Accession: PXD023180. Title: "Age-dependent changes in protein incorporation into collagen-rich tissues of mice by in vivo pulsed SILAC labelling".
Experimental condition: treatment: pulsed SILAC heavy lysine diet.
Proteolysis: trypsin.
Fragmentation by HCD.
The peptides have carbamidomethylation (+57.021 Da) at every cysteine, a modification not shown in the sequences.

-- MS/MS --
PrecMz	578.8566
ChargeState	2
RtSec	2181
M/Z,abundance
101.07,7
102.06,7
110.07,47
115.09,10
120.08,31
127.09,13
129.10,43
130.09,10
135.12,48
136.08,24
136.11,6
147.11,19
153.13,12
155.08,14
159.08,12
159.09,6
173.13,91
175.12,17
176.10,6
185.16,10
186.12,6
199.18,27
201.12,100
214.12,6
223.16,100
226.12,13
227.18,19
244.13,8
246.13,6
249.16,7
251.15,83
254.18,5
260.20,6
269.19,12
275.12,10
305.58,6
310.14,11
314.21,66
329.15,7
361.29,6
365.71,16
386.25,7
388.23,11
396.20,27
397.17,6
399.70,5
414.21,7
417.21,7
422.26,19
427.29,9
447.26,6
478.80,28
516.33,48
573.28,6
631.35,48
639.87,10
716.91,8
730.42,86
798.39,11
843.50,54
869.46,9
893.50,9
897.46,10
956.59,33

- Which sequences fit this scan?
    SLLIVDKVNR (prob. 99%)

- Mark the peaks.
  175.12: y1; 388.23: y3; 516.33: y4; 631.35: y5; 730.42: y6; 365.71: y6²⁺; 843.50: y7; 422.26: y7²⁺; 956.59: y8; 478.80: y8²⁺; 201.12: b2; 314.21: b3; 427.29: b4; 173.13: a2; 186.12: internal VN-CO; 199.18: internal LL-CO; 214.12: internal VN; 227.18: internal LL; 244.13: internal DK

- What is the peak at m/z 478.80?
  Assignment for m/z 478.80: y8²⁺, i.e. the last 8 residues (LIVDKVNR), charge 2+.

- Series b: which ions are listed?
  b2, b3 and b4.